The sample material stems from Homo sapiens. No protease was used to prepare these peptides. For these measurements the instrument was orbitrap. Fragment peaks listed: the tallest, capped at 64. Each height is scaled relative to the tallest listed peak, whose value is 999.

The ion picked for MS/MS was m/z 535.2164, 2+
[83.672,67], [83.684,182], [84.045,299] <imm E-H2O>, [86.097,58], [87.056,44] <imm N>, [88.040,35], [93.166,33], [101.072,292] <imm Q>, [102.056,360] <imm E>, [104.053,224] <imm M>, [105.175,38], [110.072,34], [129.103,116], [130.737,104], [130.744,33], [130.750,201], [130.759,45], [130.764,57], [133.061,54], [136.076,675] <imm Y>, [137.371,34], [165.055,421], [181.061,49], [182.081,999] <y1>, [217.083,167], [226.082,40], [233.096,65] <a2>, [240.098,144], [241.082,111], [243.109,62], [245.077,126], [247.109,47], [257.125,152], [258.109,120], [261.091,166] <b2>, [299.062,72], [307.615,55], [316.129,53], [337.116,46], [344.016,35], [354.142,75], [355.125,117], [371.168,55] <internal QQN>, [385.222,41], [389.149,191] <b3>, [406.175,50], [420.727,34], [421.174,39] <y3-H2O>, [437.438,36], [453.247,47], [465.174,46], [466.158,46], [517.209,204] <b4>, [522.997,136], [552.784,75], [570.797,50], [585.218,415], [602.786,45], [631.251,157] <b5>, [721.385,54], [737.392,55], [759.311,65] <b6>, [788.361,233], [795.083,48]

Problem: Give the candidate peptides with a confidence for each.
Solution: MEQQNQEY, secure, 99%

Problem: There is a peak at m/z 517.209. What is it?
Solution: The ion at m/z 517.209 is b4, corresponding to the first 4 residues (MEQQ), charge 1+.